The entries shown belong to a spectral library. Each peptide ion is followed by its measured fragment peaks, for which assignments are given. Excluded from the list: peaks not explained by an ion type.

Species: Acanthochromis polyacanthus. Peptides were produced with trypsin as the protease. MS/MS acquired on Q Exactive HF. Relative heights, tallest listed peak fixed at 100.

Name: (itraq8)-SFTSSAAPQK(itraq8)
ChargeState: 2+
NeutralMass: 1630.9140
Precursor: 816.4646
mz: [305.211,392.242,451.316,511.313,521.301,539.311,640.359,676.428,727.391,747.464,796.416,814.426,867.451,885.460,938.493,956.497,992.569]
intensity: [29,47,65,12,16,19,15,100,14,25,14,13,22,46,10,69,10]
label: ["tag ion","b1","y1","a2","b2-H2O","b2","b3","y3","b4","y4","b5-H2O","b5","b6-H2O","b6","b7-H2O","b7","y7"]
P(correct): 0.99

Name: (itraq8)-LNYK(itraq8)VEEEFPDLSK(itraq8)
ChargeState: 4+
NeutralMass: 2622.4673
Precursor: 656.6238
mz: [102.055,136.076,305.210,326.173,418.294,432.263,451.316,532.337,538.348,564.350,613.885,651.433,695.402,766.458,807.452,863.514]
intensity: [26,30,44,14,42,13,100,22,89,19,12,32,10,22,23,33]
label: ["imm(E)","imm(Y)","tag ion","internal PDL","b1","y5++","y1","b2","y2","b4++","b5++","y3","b3","y4","b8++","y5"]
P(correct): 0.99

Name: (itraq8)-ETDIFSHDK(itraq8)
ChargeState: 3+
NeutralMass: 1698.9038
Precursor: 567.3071
mz: [102.055,110.072,197.103,225.098,253.094,305.210,352.202,434.251,451.315,650.327,703.404,763.410,790.434,910.479,979.501,997.505]
intensity: [3,100,4,8,8,10,3,14,27,50,6,17,7,5,5,2]
label: ["imm(E)","imm(H)","internal SH-CO","internal SH","internal HD","tag ion","y3++","b1","y1","b3","y3","b4","y4","b5","b6-H2O","b6"]
P(correct): 0.99

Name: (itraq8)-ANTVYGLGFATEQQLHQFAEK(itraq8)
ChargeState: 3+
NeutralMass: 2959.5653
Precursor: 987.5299
mz: [110.072,305.211,376.246,451.314,490.288,580.354,591.334,651.392,690.410,798.462,853.468,910.484,926.518,1023.565,1063.583,1080.583]
intensity: [96,54,89,100,44,31,39,37,62,48,31,43,49,40,57,39]
label: ["imm(H)","tag ion","b1","y1","b2","y2","b3","y3","b4","y4","b5","b6","y5","b7","y6","b8"]
P(correct): 0.99

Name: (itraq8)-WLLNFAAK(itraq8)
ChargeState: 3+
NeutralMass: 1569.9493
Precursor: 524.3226
mz: [159.091,305.210,451.314,491.287,522.352,593.386,604.372,717.454,831.500]
intensity: [22,41,100,61,70,28,70,30,57]
label: ["imm(W)","tag ion","y1","b1","y2","y3","b2","b3","b4"]
P(correct): 0.99

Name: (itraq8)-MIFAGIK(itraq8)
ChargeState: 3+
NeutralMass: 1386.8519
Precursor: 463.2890
mz: [305.210,408.255,436.251,451.316,521.341,549.335,564.398,621.421,692.461,696.403,824.464]
intensity: [23,8,73,100,9,61,7,19,6,23,12]
label: ["tag ion","a1","b1","y1","a2","b2","y2","y3","y4","b3","b5"]
P(correct): 0.99